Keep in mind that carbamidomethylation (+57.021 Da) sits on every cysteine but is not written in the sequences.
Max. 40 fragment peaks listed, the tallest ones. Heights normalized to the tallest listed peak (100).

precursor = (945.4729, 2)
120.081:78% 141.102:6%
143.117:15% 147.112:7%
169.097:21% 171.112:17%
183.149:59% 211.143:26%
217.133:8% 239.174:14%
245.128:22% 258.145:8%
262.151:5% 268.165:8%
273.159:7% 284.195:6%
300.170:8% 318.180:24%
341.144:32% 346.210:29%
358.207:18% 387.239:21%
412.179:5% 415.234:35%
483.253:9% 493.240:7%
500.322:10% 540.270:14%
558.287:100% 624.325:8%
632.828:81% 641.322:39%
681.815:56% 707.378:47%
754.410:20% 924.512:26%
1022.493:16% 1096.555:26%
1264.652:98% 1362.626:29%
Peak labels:
y1	147.11
y3	346.21
y5	558.29
y9	1022.49
y13	1362.63
y13++	681.82
b2	171.11
b3	318.18
b4	415.23
y2-NH3	258.15
y5-H2O	540.27
y6-H3PO4	641.32
y7-H3PO4	754.41
y9-H3PO4	924.51
y11-H3PO4	1096.56
y13-H3PO4	1264.65
y13-H3PO4++	632.83
b3-H2O	300.17
a2	143.12
a4	387.24
int PA-CO	141.10
int PA	169.10
int PL-CO	183.15
int PL	211.14
int FP-CO	217.13
int FP	245.13
int GLL	284.20
int PAGD	341.14
int PDAQ	412.18
Imm-F	120.08
Proposed sequence: GIFPLPAGDGLLT(ph)PDAQK
Probability: 0.99
Mods: phosphorylation on T13
Calculated monoisotopic mass: 1888.9336 Da
Precursor mass error: -1.2 ppm
Explained intensity: 88%
Bonds covered: 8 of 17
Protein: C-Jun-amino-terminal kinase-interacting protein 4 (SPAG9, O60271)
Position in protein: 205-222
Measured neutral mass: 1888.931 Da
Peptide ends: one end was not made by the enzyme
Order not shown by the fragments: G1-I2, P6-D9, G10-T13, P14-D15, A16-Q17

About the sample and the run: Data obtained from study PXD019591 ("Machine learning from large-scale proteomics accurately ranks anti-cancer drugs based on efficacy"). Sample organism: Homo sapiens. The protease here was trypsin. Recorded on Q Exactive Plus.